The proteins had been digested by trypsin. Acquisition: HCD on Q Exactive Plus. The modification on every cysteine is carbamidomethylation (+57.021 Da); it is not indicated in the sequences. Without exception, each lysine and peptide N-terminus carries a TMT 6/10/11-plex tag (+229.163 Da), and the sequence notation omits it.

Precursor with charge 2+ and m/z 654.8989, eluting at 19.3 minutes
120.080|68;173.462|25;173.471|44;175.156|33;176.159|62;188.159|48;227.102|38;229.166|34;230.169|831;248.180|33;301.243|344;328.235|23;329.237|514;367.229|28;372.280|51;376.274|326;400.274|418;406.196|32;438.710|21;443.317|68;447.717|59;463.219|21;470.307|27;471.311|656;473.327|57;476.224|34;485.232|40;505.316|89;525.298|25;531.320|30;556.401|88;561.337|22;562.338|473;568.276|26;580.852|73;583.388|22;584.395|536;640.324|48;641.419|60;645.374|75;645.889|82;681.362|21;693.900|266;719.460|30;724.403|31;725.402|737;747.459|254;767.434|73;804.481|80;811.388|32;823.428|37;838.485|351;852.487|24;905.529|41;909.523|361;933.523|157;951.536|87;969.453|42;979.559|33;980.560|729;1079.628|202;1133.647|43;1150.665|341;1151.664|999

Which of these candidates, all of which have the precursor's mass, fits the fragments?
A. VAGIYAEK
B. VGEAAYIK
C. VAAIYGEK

C. Matches among the b and y ions: 9 for A, 4 for B and 14 for C.

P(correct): 99%
Ion assignments: 230.17 = tag ion, 301.24 = a1, 329.24 = b1, 372.28 = a2, 376.27 = y1, 400.27 = b2, 443.32 = a3, 463.22 = internal-IYGE, 471.31 = b3, 505.32 = y2, 556.40 = a4, 562.34 = y3, 584.40 = b4, 645.89 = p-18(2+), 719.46 = a5, 725.40 = y4, 747.46 = b5, 804.48 = b6, 838.49 = y5, 905.53 = a7, 909.52 = y6, 933.52 = b7, 980.56 = y7